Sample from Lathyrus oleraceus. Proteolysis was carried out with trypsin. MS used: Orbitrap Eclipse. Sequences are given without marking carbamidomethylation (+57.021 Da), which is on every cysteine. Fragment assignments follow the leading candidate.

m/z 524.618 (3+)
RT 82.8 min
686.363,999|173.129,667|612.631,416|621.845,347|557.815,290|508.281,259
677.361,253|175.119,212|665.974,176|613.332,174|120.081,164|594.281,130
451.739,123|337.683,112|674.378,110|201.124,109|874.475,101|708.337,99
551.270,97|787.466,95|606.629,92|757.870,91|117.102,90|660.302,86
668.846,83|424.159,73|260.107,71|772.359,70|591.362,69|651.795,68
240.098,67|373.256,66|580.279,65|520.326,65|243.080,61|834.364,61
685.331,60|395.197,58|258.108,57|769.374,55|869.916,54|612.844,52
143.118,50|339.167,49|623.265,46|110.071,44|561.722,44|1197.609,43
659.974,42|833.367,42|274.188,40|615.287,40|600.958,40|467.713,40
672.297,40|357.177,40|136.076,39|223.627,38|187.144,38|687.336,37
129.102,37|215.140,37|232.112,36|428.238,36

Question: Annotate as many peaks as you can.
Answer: y1+ +R = 175.119, y3++ +RD = 223.627, y5++ +ID = 337.683, y6++ +D = 395.197, y7++ +I = 451.739, y8++ +L = 508.281, y9++ +V = 557.815, y10++ +Q = 621.845, y11++ +E = 686.363, b2+ +SL = 201.124, y3-H2O+ = 428.238, y6-NH3+ = 772.359, y10-H2O++ = 612.844, y10-NH3++ = 613.332, y11-H2O++ = 677.361, a2+ = 173.129, int EQ-H2O = 240.098, int EQ = 258.108, int EQV-H2O = 339.167, int EQV = 357.177

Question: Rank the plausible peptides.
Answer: SLEQVLIDIDRDR
Assignment confidence: 0.99
Competing matches: none

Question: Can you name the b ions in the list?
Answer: b2.

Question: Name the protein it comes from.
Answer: ATP-dependent Clp protease proteolytic subunit (KIW84_024125, A0A9D4YKP0, Pisum sativum), residues 230 to 242.

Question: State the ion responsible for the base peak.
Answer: The ion at m/z 686.363 is y11++, corresponding to the last 11 residues (EQVLIDIDRDR), charge 2+.

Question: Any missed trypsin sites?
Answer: Yes: after R11 (1 in all).